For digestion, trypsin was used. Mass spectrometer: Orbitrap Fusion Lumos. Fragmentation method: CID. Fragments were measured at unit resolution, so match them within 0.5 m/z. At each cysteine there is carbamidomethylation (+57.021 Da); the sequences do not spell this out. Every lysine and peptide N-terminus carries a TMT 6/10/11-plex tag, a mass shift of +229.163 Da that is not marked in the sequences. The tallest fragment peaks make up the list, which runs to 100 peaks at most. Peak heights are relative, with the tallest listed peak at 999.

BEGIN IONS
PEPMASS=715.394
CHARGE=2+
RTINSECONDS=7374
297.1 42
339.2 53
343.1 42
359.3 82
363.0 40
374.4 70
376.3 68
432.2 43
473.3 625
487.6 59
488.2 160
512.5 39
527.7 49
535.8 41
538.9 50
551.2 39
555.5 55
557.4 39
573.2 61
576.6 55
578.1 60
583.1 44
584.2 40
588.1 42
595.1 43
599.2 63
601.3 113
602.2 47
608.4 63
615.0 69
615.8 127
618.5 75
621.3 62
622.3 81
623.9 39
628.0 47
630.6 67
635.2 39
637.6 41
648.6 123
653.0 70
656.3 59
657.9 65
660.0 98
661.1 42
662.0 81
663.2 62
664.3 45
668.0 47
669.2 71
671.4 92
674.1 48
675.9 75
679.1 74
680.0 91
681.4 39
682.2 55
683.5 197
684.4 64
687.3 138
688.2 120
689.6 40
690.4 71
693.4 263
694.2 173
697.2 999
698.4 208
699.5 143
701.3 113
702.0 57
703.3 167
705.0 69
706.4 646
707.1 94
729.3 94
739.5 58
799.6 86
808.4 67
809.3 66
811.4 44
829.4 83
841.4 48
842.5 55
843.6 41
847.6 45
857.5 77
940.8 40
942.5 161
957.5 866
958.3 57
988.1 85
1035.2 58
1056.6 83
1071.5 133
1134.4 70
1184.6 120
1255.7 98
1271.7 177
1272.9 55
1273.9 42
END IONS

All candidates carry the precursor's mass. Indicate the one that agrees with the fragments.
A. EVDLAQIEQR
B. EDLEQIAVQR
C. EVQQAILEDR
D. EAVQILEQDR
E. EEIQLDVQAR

Pick E, EEIQLDVQAR. Ion matches (b and y): 6 for A, 6 for B, 3 for C, 4 for D and 16 for E.

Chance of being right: 99%
Annotated peaks: b1 (359.3), y4 (473.3), b2 (488.2), a3 (573.2), b3 (601.3), b3 M+1 (602.2), y6 or a4 (701.3), parent-H2O++ (706.4), b4 (729.3), y7-H2O (811.4), y7 (829.4), b5 (842.5), y8 (942.5), b6 (957.5), b7 (1056.6), y9 (1071.5), b8 (1184.6), b9 (1255.7)